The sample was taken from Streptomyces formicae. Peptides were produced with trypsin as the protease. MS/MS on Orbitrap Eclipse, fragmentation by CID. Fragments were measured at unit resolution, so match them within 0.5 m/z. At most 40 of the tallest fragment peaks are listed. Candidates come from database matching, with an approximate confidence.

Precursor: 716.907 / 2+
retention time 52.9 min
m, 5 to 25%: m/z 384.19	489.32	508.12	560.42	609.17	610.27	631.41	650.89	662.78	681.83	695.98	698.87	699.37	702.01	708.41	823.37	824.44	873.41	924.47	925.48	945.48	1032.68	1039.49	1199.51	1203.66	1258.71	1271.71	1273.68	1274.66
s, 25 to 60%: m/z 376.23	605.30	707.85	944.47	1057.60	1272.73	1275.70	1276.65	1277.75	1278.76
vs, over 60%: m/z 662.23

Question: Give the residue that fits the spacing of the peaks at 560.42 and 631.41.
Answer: It works out to 70.99, which fits alanine (A) (residue mass 71.04).

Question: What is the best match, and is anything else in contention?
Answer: [+304.2071]-AIAASNISPER (prob. 99%)

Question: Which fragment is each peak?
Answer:
  376.23 b1
  384.19 y3-NH3
  489.32 b2
  560.42 b3
  631.41 b4
  707.85 precursor-H2O++
  873.41 y8
  944.47 y9
  1032.68 b8
  1057.60 y10
  1258.71 b10

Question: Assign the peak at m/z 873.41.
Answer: mz=873.41; ion=y8; description=the last 8 residues (ASNISPER), charge 1+

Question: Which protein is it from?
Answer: L-fuco-beta-pyranose dehydrogenase (KY5_3860c, A0A291QBD4), residues 151 to 161.

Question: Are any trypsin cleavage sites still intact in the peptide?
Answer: No site was missed.